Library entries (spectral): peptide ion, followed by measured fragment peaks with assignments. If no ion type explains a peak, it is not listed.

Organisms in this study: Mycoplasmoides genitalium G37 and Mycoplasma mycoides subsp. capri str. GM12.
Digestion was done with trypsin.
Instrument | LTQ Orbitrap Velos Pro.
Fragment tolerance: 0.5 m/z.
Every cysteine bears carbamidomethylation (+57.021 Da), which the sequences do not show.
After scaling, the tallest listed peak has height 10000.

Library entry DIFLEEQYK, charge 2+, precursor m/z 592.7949
| 201.18 | 1333 | (a2);
| 229.07 | 1170 | (b2);
| 310.21 | 472 | (y2);
| 376.29 | 1809 | (b3);
| 438.30 | 406 | (y3);
| 479.03 | 5078 | (y7^2+);
| 489.32 | 1478 | (b4);
| 490.27 | 529 | (b4 isotope);
| 535.58 | 988 | (y8^2+);
| 567.47 | 2050 | (y4);
| 568.33 | 477 | (y4 isotope);
| 583.66 | 2439 | (prec-H2O^2+);
| 600.46 | 287 | (b5-H2O);
| 618.43 | 882 | (b5);
| 619.59 | 439 | (b5 isotope);
| 678.46 | 250 | (y5-H2O);
| 696.43 | 4663 | (y5);
| 697.50 | 958 | (y5 isotope);
| 729.49 | 206 | (b6-H2O);
| 747.50 | 756 | (b6);
| 809.57 | 4209 | (y6);
| 810.59 | 1210 | (y6 isotope);
| 875.75 | 963 | (b7);
| 956.67 | 10000 | (y7);
| 957.65 | 3281 | (y7 isotope);
| 1021.61 | 389 | (b8-NH3);
| 1038.73 | 966 | (b8)
Match probability: 0.99